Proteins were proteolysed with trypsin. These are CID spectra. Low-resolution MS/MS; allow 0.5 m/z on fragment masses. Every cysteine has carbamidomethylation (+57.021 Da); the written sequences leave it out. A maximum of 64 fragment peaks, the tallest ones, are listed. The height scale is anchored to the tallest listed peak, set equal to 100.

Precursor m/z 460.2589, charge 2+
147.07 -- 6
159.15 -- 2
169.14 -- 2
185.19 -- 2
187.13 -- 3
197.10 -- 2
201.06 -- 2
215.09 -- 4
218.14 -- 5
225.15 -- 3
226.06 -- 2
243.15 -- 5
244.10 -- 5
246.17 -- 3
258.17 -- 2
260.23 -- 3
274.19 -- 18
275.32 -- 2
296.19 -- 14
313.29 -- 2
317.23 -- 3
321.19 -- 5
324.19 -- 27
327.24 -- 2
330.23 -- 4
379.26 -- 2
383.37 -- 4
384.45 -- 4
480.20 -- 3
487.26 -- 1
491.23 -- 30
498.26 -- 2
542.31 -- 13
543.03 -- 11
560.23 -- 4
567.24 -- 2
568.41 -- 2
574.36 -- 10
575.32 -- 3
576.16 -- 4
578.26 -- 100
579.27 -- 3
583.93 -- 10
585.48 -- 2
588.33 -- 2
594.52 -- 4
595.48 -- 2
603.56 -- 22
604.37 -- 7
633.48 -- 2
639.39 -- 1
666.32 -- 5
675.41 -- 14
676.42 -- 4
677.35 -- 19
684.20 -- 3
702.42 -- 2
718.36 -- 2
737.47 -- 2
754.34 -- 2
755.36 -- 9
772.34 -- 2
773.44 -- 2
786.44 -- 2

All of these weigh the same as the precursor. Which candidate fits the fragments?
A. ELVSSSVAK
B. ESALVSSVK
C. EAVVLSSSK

A

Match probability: 0.99
Fragment assignments:
mz,ion
147.07,y1
215.09,a2
218.14,y2
225.15,b2-H2O
243.15,b2
246.17,y5++
317.23,y3
324.19,b3-H2O
491.23,y5
560.23,y6-H2O
578.26,y6
579.27,y6 iso1
677.35,y7
755.36,b8-H2O
772.34,y8-H2O